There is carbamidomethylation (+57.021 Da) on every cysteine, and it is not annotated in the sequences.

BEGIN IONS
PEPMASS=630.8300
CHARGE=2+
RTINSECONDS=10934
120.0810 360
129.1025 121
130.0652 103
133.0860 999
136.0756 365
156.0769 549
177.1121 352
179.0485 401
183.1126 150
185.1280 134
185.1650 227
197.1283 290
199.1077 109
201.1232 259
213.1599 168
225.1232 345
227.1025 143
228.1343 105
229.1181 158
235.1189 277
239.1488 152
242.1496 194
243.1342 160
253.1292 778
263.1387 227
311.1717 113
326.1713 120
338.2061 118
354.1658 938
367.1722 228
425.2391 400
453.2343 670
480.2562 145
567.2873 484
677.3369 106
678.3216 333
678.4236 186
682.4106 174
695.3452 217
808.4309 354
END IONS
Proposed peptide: [Gln->pyro-Glu]-QLEVLQSINPH
Confidence: very strong, 99%
Chemical formula: C56H89N15O18 | Calculated mass: 1259.6510 Da | Precursor mass error: -4.4 ppm | Explained intensity: 65% | Bonds covered: 9 of 10 | From protein: G2/mitotic-specific cyclin-B2 (CCNB2, O95067) | Residues: 144-154 | Organism: Homo sapiens | Measured neutral mass: 1259.645 Da
Marked peaks: [(156.0769, "y1"), (253.1292, "y2"), (367.1722, "y3"), (480.2562, "y4"), (567.2873, "y5"), (695.3452, "y6"), (808.4309, "y7"), (225.1232, "b2"), (354.1658, "b3"), (453.2343, "b4"), (235.1189, "y2-H2O"), (677.3369, "y6-H2O"), (678.3216, "y6-NH3"), (197.1283, "a2"), (326.1713, "a3"), (425.2391, "a4"), (183.1126, "internal SI-H2O"), (185.1650, "internal VL-CO"), (201.1232, "internal SI"), (213.1599, "internal VL"), (228.1343, "internal IN"), (229.1181, "internal EV"), (242.1496, "internal LQ"), (243.1342, "internal LE")]

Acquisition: The sample derives from Homo sapiens. Conditions of this sample: strain: RPE-1; material: cells; time: 8 h chase. Fragmentation | HCD.